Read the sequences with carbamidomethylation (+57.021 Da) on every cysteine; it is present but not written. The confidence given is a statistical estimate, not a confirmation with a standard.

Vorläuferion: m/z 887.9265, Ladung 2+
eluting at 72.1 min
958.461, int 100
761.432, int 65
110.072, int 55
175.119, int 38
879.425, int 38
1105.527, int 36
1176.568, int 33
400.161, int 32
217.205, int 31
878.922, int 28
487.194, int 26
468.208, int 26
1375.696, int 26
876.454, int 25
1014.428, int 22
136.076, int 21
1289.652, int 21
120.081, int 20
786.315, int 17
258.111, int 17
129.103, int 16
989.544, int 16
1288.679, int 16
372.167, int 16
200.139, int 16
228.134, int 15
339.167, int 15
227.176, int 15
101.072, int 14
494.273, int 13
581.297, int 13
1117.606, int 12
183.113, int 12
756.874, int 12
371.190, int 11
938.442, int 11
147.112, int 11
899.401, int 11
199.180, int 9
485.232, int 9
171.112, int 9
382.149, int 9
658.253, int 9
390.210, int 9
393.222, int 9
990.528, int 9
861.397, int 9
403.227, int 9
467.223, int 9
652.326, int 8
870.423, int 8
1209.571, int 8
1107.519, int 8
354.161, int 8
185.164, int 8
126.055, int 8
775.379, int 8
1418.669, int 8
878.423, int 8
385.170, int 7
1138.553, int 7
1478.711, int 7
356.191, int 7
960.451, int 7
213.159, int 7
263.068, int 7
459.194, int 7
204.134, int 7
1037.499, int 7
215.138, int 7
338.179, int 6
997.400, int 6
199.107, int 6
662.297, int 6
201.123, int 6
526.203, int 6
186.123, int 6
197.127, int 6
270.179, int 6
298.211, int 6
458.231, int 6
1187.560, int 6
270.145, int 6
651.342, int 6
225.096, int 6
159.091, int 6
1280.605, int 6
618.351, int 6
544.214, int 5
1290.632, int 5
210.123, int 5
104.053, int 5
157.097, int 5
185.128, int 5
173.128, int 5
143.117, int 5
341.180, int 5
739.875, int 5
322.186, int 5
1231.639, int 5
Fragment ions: y1 +R (175.12), y2 +F (322.19), y3 +A (393.22), y4 +T (494.27), y7 +GPI (761.43), y8 +D (876.45), y9 +L (989.54), y10 +Q (1117.61), y11 +N (1231.64), y12 +G (1288.68), y13 +S (1375.70), y14²⁺ +H (756.87), b3 +FS(fo)H (400.16), b4 +S (487.19), b5 +G (544.21), b6 +N (658.25), b7 +Q (786.32), b8 +L (899.40), b9 +D (1014.43), b3-H2O (382.15), b5-H2O (526.20), b9-NH3 (997.40), a3 (372.17), parent-H2O²⁺ (878.92), parent-NH3²⁺ (879.43), IT-H2O internal (197.13), IT internal (215.14), HS internal (225.10), NQL internal (356.19), imm Q (101.07), imm H (110.07), imm F (120.08)
What it could be:
- FS(fo)HSGNQLDGPITAFR 0.50
- (fo)-FSHSGNQLDGPITAFR 0.35
Taxon: Mus musculus
Precursor neutral mass: 1773.838 Da

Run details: Species listed for the study: Homo sapiens and Mus musculus. Enzymatic digestion was performed using trypsin. The technique used to fragment the peptides was HCD.